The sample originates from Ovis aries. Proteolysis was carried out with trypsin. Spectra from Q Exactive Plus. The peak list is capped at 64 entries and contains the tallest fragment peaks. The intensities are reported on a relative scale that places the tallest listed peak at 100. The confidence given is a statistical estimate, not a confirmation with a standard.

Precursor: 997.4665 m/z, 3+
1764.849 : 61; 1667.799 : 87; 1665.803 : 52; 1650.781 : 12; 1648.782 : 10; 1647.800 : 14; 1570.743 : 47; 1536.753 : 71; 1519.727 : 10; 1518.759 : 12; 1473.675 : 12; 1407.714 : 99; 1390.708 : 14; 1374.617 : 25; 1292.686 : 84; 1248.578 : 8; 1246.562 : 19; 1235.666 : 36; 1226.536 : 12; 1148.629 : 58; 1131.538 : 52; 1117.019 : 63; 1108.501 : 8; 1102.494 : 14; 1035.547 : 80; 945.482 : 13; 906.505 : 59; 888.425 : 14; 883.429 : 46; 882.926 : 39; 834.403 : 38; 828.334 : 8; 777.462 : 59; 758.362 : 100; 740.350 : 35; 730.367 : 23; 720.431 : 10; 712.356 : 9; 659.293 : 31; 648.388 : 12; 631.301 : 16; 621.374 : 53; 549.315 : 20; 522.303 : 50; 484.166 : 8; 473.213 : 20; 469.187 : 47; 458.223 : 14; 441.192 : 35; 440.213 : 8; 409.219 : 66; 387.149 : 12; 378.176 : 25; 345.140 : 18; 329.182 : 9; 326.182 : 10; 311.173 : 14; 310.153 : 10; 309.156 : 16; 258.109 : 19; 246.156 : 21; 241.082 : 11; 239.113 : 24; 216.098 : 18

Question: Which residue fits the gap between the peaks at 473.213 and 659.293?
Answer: Gap: 186.080 | Match: tryptophan (W) | Residue mass: 186.079

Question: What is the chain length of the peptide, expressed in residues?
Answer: Residues: 25.

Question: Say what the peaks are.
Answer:
  549.32 y4
  648.39 y5 +V
  945.48 y7 +C[+57.0215]H
  1131.54 y9 +GE
  1246.56 y10 +D
  1374.62 y11 +Q
  1473.68 y12 +V
  1570.74 y13 +P
  1667.80 y14 +P
  834.40 y14^2
  1764.85 y15 +P
  882.93 y15^2
  1117.02 y19^2
  239.11 b2 +HT
  310.15 b3 +A
  473.21 b4 +Y
  659.29 b5 +W
  758.36 b6 +V
  1226.54 b10
  1650.78 y14-NH3
  1108.50 y19-NH3^2
  740.35 b6-H2O
  631.30 a5
  730.37 a6
  309.16 internal PPN
  440.21 internal PVQD
  469.19 internal PPNC[+57.0215]
  883.43 y15^2 iso1

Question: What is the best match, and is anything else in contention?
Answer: HTAYWVPPNC[+57.0215]PPPVQDGEC[+57.0215]HVNFIR
Certainty: almost certain, 99%
Close rivals: n/a
Probable second peptide in the scan: LSQEEDGSLEEGVVIYAR (2+), giving y2 246.16, b3 329.18, y3 409.22, b4 458.22, y4 522.30, y5 621.37, y7 777.46, y8 906.51, y9 1035.55, y10 1148.63, y11 1235.67, y12 1292.69, y13 1407.71, y14 1536.75, y15 1665.80